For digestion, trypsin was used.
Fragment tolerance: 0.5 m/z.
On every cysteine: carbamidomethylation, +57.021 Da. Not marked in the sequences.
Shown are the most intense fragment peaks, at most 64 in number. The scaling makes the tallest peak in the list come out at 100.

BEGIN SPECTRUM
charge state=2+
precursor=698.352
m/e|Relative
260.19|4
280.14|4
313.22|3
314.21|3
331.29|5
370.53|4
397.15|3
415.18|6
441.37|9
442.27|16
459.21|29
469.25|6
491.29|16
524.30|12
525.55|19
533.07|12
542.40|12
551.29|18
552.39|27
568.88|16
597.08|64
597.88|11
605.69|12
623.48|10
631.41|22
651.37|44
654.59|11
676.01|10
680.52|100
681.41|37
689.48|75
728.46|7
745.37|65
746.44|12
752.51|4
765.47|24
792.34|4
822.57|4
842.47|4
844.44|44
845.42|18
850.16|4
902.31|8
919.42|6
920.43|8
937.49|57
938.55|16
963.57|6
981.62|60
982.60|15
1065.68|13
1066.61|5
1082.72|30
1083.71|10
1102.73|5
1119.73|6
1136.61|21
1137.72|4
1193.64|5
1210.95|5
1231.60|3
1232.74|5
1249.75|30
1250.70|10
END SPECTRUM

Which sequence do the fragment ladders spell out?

Converting the precursor at m/z 698.352 (2+) to neutral mass gives 1394.689 Da.

Reading the y ions from the C-terminus, with water plus a proton (19.018) as the start:
y2 260.19: +241.17 = a gap that may be K/Q + L/I (this step gives no order)
y3 331.29: +71.10 = A
y ion 631.41: +300.12 = a gap that may be H + Y, or N + W (this step gives no order)
y ion 745.37: +113.96 = N
y ion 844.44: +99.07 = V
y ion 981.62: +137.18 = H
y ion 1082.72: +101.10 = T
End of the y ladder to MH+: 312.98 = an unassigned stretch

b series, N-terminal residue first, counted from a proton (1.007):
b ion 415.18: +414.17 = an unassigned stretch
b ion 552.39: +137.21 = H
b ion 651.37: +98.98 = V
b ion 765.47: +114.10 = N
b ion 822.57: +57.10 = G
b ion 937.49: +114.92 = D
b ion 1136.61: +199.12 = a gap that may be A + K/Q (this step gives no order)
b ion 1249.75: +113.14 = L/I
Final b -> MH+ less water: 127.94 = K/Q

Joining the ladders at b 937.49 and y 331.29: 127.92 = K/Q

That gives [gap 312.98]THVNGD(K/Q)AL(K/Q); these steps do not settle the rest. Each L may be isoleucine.

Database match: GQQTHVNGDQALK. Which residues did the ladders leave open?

312.98 = GQQ (calculated 313.139)
Its calculated mass is 1394.690 Da, and the precursor gives 1394.689.

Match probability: 99%
Fragment assignments: y2 = 260.19, y3-H2O = 313.22, y3 = 331.29, b4-H2O = 397.15, b4 = 415.18, y4-H2O = 441.37, y4-NH3 = 442.27, y9++ = 491.29, a5 = 524.30, b5 = 552.39, b11++ = 568.88, y11-H2O++ = 597.08, y6 = 631.41, b6 = 651.37, p-H2O++ = 689.48, y7-NH3 = 728.46, y7 = 745.37, y7 isotope = 746.44, b7 = 765.47, b8 = 822.57, y8 = 844.44, y8 isotope = 845.42, b9-H2O = 919.42, b9-NH3 = 920.43, b9 = 937.49, b9 isotope = 938.55, y9-H2O = 963.57, y9 = 981.62, y9 isotope = 982.60, b10 or y10-NH3 = 1065.68, y10 = 1082.72, y10 isotope = 1083.71, b11 = 1136.61, b11 isotope = 1137.72, y11-NH3 = 1193.64, b12-H2O = 1231.60, b12-NH3 = 1232.74, b12 = 1249.75, b12 isotope = 1250.70